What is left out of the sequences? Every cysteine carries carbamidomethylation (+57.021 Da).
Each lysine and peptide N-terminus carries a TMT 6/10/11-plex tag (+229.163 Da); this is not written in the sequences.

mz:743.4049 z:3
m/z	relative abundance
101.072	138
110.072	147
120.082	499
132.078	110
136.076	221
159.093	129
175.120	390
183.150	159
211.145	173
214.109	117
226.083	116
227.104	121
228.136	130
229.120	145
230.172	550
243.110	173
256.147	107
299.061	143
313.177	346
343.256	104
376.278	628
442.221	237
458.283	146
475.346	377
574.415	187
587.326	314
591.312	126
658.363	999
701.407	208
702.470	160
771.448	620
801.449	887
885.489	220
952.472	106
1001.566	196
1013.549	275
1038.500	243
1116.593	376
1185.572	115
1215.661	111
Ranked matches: {"LDEAINQVDSLPLLSSER": "99%"}
Elemental formula: C93[13C]4H163N24[15N]O34
Calculated monoisotopic mass: 2227.1899 Da
Share of listed intensity explained: 58%
Bond coverage: 12 of 17
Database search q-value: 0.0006
Protein match: Fused uroporphyrinogen-III synthase HemD/membrane protein HemX (hemXD, Q0K7M6)
Protein positions: 541-558
Stretches of unproven order: S10-L11, P12-L13, L14-E17
Marked peaks: 101.072 is imm. Q, 175.120 is y1, 183.150 is int(LP-CO), 211.145 is int(LP), 228.136 is int(IN), 230.172 is whole tag, 243.110 is int(NQ), 343.256 is b1, 458.283 is b2, 587.326 is b3, 591.312 is y5, 658.363 is b4, 771.448 is b5, 801.449 is y7, 885.489 is b6, 1001.566 is y9, 1013.549 is b7, 1116.593 is y10, 1215.661 is y11

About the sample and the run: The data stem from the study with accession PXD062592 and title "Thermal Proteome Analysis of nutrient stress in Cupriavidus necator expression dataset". Origin (species): Cupriavidus necator H16. Sample details: strain: H16; material: cells. Digestion: trypsin. The measurements were made on Q Exactive. The software merged each recognised isotope cluster into one peak at charge 1.